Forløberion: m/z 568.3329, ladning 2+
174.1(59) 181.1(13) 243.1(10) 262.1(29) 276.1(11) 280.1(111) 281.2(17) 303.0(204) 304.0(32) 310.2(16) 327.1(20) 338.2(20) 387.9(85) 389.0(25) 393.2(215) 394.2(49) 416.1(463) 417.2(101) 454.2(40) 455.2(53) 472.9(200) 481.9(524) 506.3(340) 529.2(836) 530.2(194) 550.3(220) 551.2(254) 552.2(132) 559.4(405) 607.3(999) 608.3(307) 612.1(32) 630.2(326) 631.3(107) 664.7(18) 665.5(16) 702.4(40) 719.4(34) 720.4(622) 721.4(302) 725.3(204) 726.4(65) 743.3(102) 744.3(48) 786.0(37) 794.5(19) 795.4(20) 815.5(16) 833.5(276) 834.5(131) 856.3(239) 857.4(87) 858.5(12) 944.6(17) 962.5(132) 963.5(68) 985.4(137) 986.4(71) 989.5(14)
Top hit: ER(+10)PITK(+8)LNF
Est. probability: 60%
Competing matches: ER(+10)PITLK(+8)NF, probability 30%
The peaks leave doubt about the order of one residue pair.
Measured neutral mass: 1134.651 Da
Fragment ions under the best match: y2-H2O 262.1, y2 280.1, y3 or b3 393.2, b4 506.3, y4 529.2, y4 13C 530.2, precursor-H2O 2+ 559.4, b5 607.3, b5 13C 608.3, y5 630.2, y5 13C 631.3

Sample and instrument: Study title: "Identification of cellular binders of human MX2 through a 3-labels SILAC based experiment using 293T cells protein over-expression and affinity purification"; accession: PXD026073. organism=Homo sapiens. Recorded for this sample: strain: 293T; material: cell lysate; extract: streptavidin affinity purification. Proteins were cut into peptides with trypsin. MS instrument: LTQ Orbitrap Velos. Fragment m/z values are accurate only to about 0.5.